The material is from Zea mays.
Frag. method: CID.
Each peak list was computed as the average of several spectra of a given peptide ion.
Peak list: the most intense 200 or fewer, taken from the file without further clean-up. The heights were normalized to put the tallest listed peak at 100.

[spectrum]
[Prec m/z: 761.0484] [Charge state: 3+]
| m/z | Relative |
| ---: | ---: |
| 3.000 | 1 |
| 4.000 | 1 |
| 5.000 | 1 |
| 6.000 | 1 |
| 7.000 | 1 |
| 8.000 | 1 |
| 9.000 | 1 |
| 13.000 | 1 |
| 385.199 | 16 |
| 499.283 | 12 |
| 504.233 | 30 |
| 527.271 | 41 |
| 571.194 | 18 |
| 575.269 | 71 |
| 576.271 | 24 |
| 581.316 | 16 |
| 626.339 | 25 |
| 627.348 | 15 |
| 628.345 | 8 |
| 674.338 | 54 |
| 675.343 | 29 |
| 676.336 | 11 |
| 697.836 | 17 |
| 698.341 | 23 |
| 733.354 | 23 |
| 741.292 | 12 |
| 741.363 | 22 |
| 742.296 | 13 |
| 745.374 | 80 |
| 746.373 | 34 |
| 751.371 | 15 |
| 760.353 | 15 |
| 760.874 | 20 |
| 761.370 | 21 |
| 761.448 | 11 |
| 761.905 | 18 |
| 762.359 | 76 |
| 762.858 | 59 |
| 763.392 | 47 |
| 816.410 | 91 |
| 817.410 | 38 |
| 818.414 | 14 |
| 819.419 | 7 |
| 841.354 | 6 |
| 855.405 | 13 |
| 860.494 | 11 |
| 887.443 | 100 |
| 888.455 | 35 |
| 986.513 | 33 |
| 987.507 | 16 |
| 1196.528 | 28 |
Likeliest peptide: GLVDAAVDGGPEDVVAAAVAEAER (0.99)
Molecular formula: C96H157N27O37; Cleavages seen: 13 of 23; Order not shown by the fragments: G1-D4, P11-D13, E21-R24
What each peak is: 385.199 [b(4)] | 499.283 [a(6)] | 504.233 [y(4)] | 527.271 [b(6)] | 575.269 [y(5)] | 576.271 [y(5) 13C] | 626.339 [b(7)] | 627.348 [b(7) 13C] | 628.345 [b(7) 13C2] | 674.338 [y(6)] | 675.343 [y(6) 13C] | 676.336 [y(6) 13C2] | 733.354 [y(15)-18^2] | 741.363 [b(8)] | 745.374 [y(7)] | 746.373 [y(7) 13C] | 816.410 [y(8)] | 817.410 [y(8) 13C] | 818.414 [y(8) 13C2] | 819.419 [y(8) 13C3] | 855.405 [b(10)] | 887.443 [y(9)] | 888.455 [y(9) 13C] | 986.513 [y(10)] | 987.507 [y(10) 13C] | 1196.528 [b(13)]